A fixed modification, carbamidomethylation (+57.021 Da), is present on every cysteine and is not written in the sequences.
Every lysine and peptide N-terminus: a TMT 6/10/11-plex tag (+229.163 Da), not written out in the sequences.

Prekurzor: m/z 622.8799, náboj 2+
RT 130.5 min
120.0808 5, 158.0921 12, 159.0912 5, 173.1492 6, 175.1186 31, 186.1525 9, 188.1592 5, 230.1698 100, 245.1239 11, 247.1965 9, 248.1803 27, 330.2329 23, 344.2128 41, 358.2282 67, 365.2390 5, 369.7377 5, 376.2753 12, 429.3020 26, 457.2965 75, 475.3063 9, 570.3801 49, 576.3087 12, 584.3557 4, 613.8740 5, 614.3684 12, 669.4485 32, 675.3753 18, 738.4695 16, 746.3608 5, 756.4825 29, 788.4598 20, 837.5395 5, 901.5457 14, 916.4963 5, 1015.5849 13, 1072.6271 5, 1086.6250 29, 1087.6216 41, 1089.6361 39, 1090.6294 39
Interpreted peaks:
- y1 +R, 175.1186
- y5, 576.3087
- y6 +V, 675.3753
- y7 +L, 788.4598
- y8 +L, 901.5457
- b1 +N, 344.2128
- b2 +L, 457.2965
- b3 +L, 570.3801
- b4 +V, 669.4485
- b5 +S, 756.4825
- y1-17, 158.0921
- y2-17, 245.1239
- b5-18, 738.4695
- b6-18, 837.5395
- a2, 429.3020
- parent-18^2+, 613.8740
- parent-17^2+, 614.3684
- intact tag, 230.1698
Sequences that fit:
- NLLVSVQSR (99%)
Monoisotopic mass: 1243.7451 Da | Intensity explained: 58% | Bond coverage: 6 of 8 | Protein's organism: Homo sapiens | Measured neutral mass: 1243.745 Da | Stretches of unproven order: V6-S8

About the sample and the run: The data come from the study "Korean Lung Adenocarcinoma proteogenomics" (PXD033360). Sample species: Homo sapiens. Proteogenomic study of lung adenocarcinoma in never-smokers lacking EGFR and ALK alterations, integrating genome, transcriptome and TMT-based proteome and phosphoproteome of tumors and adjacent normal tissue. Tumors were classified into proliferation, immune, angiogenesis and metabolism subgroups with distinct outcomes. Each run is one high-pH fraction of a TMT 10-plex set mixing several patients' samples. Experimental condition: material: lung tissue; clinical group: never-smoker lung adenocarcinoma without EGFR or ALK alteration; extract: tryptic peptides, high-pH reversed-phase fraction, global proteome; fraction: 19. Protease: trypsin. The mass spectrometer used was Q Exactive, with HCD as the fragmentation method.